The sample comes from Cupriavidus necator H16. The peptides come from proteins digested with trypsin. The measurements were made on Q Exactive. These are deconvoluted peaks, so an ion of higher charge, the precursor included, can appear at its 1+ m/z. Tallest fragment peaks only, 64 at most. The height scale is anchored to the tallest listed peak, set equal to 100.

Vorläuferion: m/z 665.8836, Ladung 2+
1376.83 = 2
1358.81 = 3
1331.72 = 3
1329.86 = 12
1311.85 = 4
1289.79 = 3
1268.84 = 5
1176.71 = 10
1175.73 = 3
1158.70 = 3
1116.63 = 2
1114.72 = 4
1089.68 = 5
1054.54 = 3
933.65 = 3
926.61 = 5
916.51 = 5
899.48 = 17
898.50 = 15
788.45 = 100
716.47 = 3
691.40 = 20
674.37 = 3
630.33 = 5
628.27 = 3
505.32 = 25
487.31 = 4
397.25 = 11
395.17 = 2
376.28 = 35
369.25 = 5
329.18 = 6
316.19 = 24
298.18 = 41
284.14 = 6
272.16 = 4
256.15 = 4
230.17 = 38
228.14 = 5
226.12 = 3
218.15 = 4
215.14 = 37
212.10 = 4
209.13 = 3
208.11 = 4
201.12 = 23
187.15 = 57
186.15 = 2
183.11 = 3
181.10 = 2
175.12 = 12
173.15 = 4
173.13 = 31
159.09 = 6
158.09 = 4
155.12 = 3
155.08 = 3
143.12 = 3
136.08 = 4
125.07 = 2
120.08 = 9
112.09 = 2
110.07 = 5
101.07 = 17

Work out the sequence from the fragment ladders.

Precursor: m/z 665.8836; charge: 2+; neutral mass: 1329.753 Da.

We read the y series from the C-terminus, starting from water plus a proton (19.018):
y1 376.28: +357.26 = K(+229.16)
y2 505.32: +129.04 = E
y3 691.40: +186.08 = W
y4 788.45: +97.05 = P
y5 916.51: +128.06 = Q
y7 1116.63: +200.12 = tentatively L/I + S, or T + V, order unknown
Subtracting the last y ion from MH+: 214.13 = tentatively L/I + T, order unknown

With a proton (1.007) as the starting point, the b ladder from the N-terminus reads:
b2 215.14: +214.13 = tentatively L/I + T, order unknown
b3 316.19: +101.05 = T

Joining the ladders at b 316.19 and y 916.51: 99.07 = V

Sequence with mass gaps: (214.13 Da)TVQPWEK(tmt).

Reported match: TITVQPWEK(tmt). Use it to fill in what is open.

214.13 = TI (calculated 214.132)
The whole peptide comes to 1329.750 Da, against 1329.753 measured.

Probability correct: 99%
Labelled peaks:
376.28 y1
505.32 y2
691.40 y3
788.45 y4
916.51 y5
1116.63 y7
215.14 b2
316.19 b3
487.31 y2-H2O
674.37 y3-NH3
898.50 y5-H2O
899.48 y5-NH3
298.18 b3-H2O
397.25 b4-H2O
187.15 a2
173.13 internal TV-CO
183.11 internal TV-H2O
201.12 internal TV
226.12 internal QP
228.14 internal VQ
256.15 internal PW-CO
284.14 internal PW
329.18 internal TVQ
101.07 imm Q
159.09 imm W
230.17 intact tag